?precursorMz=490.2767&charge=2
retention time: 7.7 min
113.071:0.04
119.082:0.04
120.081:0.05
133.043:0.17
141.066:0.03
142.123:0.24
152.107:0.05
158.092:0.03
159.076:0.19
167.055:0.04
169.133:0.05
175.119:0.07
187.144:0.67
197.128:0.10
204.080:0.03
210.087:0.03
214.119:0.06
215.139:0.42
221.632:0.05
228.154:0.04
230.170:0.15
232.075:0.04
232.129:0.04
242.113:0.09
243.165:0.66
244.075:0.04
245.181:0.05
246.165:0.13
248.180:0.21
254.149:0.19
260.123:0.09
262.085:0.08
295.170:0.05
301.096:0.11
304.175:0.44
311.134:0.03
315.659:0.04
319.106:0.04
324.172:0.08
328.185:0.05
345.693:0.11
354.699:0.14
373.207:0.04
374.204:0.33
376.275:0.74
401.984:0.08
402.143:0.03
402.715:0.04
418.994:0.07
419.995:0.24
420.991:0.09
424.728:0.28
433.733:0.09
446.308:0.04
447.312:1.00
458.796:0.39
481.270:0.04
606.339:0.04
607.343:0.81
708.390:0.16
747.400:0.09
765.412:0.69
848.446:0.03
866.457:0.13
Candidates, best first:
* ITGTC(cam)AK(tmt) - 99%
Modified residues: carbamidomethylation on C5 and a TMT 6/10/11-plex tag on K7
Theoretical neutral mass: 978.5371 Da
Explained intensity: 66%
Protein: Small ribosomal subunit protein bS18 (rpsR, A0A6P1ZH81)
Position in protein: 47-53
Precursor neutral mass: 978.539 Da
Marked peaks:
376.275: y1 +K(tmt)
447.312: y2 +A
607.343: y3 +C(cam)
708.390: y4 +T
354.699: y4++
765.412: y5 +G
866.457: y6 +T
433.733: y6++
215.139: b2 +IT
373.207: b4 +GT
345.693: y4-H2O++
747.400: y5-H2O
374.204: y5-H2O++
848.446: y6-H2O
424.728: y6-H2O++
197.128: b2-H2O
254.149: b3-H2O
187.144: a2
481.270: precursor-H2O++
141.066: TG-H2O internal
159.076: TG internal
204.080: C(cam)A-CO internal
232.075: C(cam)A internal
242.113: TGT-H2O internal
244.075: TC(cam)-H2O internal
260.123: TGT internal
262.085: TC(cam) internal
301.096: GTC(cam)-H2O internal
319.106: GTC(cam) internal
133.043: Imm-C(cam)
230.170: cleaved tag

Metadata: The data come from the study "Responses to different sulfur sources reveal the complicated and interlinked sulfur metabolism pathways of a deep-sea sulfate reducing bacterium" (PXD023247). The sample under study is from Oceanidesulfovibrio marinus. Conditions of this sample: run type: fraction series; strain: CS1; material: cells. The proteins underwent trypsin digestion. Which instrument and fragmentation? Q Exactive Plus and HCD.